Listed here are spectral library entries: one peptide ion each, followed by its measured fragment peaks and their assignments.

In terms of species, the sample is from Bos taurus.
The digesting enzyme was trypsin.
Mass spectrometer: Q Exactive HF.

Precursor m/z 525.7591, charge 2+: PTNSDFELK
74.061 16 imm T
84.045 11 imm E-H2O
84.081 27 imm K-NH3
86.097 95 imm L/I
102.055 13 imm E
104.053 7
110.071 13
116.071 9
120.081 18 imm F
129.102 61 y1-H2O
130.086 30 y1-NH3
136.076 13
147.113 60 y1
157.134 11
167.081 8
171.113 100 a2
173.128 10
181.097 14 b2-H2O
187.144 9
199.108 54 b2
202.081 7 int. NS
215.138 7
242.186 7 y2-H2O
260.196 55 y2
277.118 12 int. FE
295.141 12 b3-H2O
313.149 7 b3
371.227 7 y3-H2O
389.239 10 y3
479.177 7 int. SDFE
515.209 19 b5
517.249 8 precursor-NH3^2+
536.308 29 y4
593.212 9
651.334 9 y5
738.367 25 y6
835.384 8 y7-NH3
852.408 59 y7
935.441 7 y8-H2O
953.455 62 y8
Conf.: 0.99